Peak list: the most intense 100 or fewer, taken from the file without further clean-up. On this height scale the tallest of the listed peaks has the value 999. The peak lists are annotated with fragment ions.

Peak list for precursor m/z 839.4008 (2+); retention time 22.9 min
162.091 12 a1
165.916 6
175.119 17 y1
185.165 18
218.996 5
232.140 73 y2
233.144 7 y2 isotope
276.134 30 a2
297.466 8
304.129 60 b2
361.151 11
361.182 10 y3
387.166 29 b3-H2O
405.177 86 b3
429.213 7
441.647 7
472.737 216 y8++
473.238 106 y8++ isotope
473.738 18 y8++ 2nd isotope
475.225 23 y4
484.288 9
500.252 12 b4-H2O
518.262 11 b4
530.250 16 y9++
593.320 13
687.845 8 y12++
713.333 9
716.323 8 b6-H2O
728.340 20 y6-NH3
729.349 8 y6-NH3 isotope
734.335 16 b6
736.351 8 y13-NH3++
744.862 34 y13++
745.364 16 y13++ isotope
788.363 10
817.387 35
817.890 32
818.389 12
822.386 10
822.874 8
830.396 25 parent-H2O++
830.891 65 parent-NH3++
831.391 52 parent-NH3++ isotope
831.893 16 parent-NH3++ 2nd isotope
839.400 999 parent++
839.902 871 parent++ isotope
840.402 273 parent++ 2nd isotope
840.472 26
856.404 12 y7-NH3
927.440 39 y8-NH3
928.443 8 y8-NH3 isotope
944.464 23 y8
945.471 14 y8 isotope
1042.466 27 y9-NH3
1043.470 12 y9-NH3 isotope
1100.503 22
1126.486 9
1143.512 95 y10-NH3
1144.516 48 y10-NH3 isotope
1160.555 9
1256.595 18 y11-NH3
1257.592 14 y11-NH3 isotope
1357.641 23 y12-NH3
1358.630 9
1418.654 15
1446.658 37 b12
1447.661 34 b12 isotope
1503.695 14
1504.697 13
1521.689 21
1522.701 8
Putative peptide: [+26.0157]-YNTITDAQNRNEGR, 0.90
PTMs: an acetaldehyde adduct on the N-terminus
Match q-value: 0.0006
Species: Flavobacterium johnsoniae
Measured neutral mass: 1676.787 Da
Residues the ladder does not order: A7-R10

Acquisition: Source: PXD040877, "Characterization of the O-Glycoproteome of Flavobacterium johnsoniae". The sample was taken from Flavobacterium johnsoniae UW101. Digestion was done with trypsin. The data come from Orbitrap Fusion Lumos.